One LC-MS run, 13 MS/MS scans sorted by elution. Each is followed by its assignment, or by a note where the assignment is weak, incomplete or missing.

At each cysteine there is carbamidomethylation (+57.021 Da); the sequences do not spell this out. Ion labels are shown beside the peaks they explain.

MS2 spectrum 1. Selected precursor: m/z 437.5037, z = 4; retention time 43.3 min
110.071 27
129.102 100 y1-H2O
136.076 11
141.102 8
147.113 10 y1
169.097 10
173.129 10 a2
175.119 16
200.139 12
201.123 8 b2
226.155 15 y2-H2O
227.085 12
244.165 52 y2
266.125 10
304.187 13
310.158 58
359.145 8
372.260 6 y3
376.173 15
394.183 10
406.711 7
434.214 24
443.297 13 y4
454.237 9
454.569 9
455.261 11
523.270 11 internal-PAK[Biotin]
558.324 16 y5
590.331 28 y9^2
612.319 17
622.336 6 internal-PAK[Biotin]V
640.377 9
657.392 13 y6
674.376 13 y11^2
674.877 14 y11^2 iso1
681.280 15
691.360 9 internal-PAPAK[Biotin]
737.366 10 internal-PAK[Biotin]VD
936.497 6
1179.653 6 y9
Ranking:
- LSAKPAPAK[Biotin]VDAKPK 0.85
Chemical formula: C79H135N21O21S; Theoretical neutral mass: 1745.9862 Da; Error: -0.3 ppm; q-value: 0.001; Organism: Mus musculus; Residues the ladder does not order: L1-S2, A3-K4, P5-A6, P7-K9

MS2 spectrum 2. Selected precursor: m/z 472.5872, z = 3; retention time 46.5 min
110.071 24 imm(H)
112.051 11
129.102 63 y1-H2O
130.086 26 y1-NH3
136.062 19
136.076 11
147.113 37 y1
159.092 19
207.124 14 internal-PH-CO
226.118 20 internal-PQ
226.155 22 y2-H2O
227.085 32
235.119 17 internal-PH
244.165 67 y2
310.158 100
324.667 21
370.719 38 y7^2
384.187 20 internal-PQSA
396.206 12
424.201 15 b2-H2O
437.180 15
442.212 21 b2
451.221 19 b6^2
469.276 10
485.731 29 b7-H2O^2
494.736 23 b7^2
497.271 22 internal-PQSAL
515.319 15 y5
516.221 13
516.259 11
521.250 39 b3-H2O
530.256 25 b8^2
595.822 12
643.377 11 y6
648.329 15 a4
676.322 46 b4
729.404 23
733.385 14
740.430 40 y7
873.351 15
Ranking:
- K[Biotin]SPHPQSALPK 0.85
Chemical formula: C63H102N18O17S; Theoretical neutral mass: 1414.7391 Da; Error: +0.5 ppm; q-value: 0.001; Organism: Mus musculus; Residues the ladder does not order: K1-S2, P3-H4

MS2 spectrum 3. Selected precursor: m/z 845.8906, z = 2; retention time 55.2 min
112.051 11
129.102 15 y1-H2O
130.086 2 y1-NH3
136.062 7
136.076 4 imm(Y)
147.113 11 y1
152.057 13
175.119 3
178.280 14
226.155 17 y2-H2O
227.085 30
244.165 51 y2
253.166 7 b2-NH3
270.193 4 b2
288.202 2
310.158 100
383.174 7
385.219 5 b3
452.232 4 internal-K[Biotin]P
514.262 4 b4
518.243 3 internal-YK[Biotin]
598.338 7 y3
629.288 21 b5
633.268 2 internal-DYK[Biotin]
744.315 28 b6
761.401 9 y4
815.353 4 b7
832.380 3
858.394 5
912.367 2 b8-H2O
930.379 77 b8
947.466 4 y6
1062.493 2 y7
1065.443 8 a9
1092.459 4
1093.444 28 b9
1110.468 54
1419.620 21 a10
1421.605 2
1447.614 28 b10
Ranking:
- LRDEDDADYK[Biotin]PK 0.90
Chemical formula: C72H111N19O26S; Theoretical neutral mass: 1689.7668 Da; Error: -0.1 ppm; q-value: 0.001; Organism: Mus musculus; Residues the ladder does not order: L1-R2

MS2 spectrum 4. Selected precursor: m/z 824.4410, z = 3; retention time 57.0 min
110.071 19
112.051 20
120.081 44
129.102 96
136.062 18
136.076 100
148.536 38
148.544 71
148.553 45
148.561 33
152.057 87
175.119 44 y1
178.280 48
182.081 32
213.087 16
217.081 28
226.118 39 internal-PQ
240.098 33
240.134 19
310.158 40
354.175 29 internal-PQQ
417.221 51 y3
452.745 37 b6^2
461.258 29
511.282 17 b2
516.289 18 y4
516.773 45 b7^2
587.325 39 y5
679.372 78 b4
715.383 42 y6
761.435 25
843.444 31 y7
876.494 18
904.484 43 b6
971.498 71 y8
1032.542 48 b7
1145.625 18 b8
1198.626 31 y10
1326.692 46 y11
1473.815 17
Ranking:
- K[Biotin]RPAPQQIQQVQQQAVQNR 0.90
Chemical formula: C104H175N37O31S; Theoretical neutral mass: 2470.2975 Da; Error: +1.5 ppm; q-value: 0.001; Organism: Mus musculus; Residues the ladder does not order: K1-R2, P3-A4, P5-Q6, Q10-V11, Q17-N18

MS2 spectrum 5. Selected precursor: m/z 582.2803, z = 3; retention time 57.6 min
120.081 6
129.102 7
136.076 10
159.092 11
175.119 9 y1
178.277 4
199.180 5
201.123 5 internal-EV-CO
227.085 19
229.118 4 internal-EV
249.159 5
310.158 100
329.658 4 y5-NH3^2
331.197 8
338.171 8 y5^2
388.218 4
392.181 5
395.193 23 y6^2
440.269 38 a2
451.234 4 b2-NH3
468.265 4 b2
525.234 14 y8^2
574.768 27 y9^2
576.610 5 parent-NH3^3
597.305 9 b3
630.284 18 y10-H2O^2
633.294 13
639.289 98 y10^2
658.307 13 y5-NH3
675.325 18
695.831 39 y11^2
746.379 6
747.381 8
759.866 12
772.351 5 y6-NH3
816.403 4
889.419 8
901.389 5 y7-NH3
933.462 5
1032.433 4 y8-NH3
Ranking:
- K[Biotin]IEVMENPSCRR 0.90
Chemical formula: C71H121N23O22S3; Theoretical neutral mass: 1743.8219 Da; Error: -1.6 ppm; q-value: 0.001; Organism: Mus musculus; Residues the ladder does not order: M5-E6, P8-R11

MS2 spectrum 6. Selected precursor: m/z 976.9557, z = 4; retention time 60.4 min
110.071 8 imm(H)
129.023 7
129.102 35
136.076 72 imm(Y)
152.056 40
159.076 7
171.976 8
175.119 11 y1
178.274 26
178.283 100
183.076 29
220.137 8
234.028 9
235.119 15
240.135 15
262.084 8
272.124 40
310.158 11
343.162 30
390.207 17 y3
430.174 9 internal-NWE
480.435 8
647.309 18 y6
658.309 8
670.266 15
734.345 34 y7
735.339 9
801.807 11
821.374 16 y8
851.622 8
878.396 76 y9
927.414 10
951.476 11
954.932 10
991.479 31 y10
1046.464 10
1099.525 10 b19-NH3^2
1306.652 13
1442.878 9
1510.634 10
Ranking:
- LKHTQESGTHSVPHFVNWETCSGYELGSSGAEQSR as its M+2 isotope 0.55

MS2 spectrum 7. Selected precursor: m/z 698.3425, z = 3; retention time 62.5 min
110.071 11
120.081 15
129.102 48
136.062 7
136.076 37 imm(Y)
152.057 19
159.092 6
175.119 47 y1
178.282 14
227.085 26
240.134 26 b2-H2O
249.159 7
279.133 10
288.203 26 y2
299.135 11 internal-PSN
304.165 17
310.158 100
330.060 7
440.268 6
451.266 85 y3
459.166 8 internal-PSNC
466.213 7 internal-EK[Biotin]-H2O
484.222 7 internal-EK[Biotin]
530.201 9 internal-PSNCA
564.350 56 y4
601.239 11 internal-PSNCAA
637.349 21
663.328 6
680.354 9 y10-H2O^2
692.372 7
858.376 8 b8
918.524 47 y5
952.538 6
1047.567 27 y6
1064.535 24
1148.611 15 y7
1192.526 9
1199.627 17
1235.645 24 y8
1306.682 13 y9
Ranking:
- EKPSNCAASTEK[Biotin]IYIR 0.90
Chemical formula: C89H145N25O29S2; Theoretical neutral mass: 2092.0081 Da; Error: -1.2 ppm; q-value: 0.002; Organism: Mus musculus; Residues the ladder does not order: E1-A7

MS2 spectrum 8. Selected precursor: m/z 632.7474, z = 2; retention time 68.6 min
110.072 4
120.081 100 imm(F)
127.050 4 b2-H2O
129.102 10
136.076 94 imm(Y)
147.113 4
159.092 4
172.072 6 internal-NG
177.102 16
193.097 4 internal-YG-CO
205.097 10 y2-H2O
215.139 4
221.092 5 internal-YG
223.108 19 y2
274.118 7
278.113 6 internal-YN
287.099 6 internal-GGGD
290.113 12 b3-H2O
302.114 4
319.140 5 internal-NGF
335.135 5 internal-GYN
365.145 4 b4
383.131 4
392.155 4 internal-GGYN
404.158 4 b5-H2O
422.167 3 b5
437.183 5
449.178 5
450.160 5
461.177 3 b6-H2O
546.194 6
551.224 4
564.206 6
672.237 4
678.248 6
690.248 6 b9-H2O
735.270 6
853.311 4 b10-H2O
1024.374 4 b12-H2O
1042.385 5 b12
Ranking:
- GSYGGGDGGYNGFG 0.60

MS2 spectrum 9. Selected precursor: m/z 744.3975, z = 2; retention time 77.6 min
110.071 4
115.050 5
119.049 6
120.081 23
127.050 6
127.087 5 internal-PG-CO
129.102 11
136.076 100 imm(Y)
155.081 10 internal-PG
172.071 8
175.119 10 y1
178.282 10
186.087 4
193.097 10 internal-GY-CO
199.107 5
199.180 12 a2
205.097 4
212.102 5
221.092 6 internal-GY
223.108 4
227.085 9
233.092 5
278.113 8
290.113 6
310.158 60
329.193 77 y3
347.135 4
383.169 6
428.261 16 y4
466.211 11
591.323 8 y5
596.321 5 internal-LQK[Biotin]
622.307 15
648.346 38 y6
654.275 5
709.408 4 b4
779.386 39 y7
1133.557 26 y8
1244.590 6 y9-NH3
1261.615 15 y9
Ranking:
- LLQK[Biotin]MGYVPGR 0.90
Chemical formula: C67H110N18O16S2; Theoretical neutral mass: 1486.7789 Da; Error: +1.1 ppm; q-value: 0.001; Organism: Mus musculus; Residues the ladder does not order: P9-G10

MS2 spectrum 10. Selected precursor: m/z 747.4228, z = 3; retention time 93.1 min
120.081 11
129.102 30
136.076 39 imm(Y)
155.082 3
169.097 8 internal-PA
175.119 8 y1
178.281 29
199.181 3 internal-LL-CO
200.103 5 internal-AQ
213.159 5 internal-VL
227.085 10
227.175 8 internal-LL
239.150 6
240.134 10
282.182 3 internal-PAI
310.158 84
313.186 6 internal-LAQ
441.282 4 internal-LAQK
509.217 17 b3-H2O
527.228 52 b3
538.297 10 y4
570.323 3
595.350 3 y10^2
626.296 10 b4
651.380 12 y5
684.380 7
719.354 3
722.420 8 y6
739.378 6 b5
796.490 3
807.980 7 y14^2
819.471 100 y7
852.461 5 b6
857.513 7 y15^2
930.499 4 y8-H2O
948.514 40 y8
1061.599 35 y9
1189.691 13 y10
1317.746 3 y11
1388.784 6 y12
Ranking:
- DGK[Biotin]VLLAQKLEPAIYVTR 0.90
Chemical formula: C102H170N26O28S; Theoretical neutral mass: 2239.2399 Da; Error: +3.0 ppm; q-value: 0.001; Organism: Mus musculus; Residues the ladder does not order: D1-K3, Y15-T17

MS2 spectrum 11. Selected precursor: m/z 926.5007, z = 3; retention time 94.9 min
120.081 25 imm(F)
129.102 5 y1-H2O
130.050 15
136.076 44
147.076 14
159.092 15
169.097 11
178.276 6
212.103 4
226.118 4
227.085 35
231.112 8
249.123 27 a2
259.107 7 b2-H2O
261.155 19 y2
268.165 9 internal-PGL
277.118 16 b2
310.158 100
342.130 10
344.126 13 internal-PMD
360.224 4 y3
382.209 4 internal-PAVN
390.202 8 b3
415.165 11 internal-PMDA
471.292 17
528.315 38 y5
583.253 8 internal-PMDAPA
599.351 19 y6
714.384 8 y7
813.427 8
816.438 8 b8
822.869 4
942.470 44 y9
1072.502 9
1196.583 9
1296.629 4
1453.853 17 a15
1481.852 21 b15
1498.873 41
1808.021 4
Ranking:
- EFLAGAARPGLLTLAK[Biotin]PMDAPAVNK 0.40

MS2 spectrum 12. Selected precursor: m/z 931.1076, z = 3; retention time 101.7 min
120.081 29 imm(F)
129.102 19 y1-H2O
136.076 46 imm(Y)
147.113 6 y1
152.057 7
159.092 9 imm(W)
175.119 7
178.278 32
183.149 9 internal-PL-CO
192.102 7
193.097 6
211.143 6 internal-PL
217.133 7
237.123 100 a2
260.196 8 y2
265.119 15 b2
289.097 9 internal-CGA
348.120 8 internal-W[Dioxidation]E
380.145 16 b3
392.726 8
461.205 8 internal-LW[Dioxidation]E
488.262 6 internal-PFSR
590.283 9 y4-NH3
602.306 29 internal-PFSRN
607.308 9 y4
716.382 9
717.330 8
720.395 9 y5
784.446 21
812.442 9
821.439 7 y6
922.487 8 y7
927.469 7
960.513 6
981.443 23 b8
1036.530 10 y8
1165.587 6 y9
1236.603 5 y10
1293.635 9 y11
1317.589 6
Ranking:
- TYDPFSRNPLFCGAENTTLW[Dioxidation]ELK 0.90
Chemical formula: C125H183N31O40S; Theoretical neutral mass: 2790.2959 Da; Error: +1.8 ppm; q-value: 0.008; Organism: Mus musculus; Residues the ladder does not order: T1-Y2, P4-N8, P9-C12, W20-E21

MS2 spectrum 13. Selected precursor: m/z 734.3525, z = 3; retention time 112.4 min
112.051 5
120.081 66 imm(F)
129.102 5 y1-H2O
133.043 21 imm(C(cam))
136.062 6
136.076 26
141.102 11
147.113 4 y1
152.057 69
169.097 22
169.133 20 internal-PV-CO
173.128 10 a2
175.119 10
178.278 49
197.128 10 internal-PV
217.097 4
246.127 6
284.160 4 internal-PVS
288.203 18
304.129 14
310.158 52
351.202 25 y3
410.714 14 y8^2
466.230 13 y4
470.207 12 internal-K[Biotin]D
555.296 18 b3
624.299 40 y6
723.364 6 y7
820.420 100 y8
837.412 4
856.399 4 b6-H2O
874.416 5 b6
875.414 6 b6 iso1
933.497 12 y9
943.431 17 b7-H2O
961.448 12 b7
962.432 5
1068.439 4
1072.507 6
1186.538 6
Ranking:
- SIK[Biotin]DGFSFCIPVSADGFK 0.85
Chemical formula: C100H149N23O29S2; Theoretical neutral mass: 2200.0333 Da; Error: +1.1 ppm; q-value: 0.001; Organism: Mus musculus; Residues the ladder does not order: S1-K3, D4-F6, F8-C9, S13-A14, G16-F17

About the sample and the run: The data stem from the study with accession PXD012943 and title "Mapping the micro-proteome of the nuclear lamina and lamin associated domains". The biological material was derived from Mus musculus. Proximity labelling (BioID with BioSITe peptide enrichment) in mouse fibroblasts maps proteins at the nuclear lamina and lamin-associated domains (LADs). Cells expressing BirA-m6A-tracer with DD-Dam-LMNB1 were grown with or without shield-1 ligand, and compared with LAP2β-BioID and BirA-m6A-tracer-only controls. Nuclei isolated, lysed in urea, trypsin digested, biotinylated peptides enriched with anti-biotin antibody (BioSITe), C18 desalted; nanoLC-MS/MS on Orbitrap Fusion Lumos, 95 min gradient, HCD. Digested with trypsin. Fragmentation type: HCD.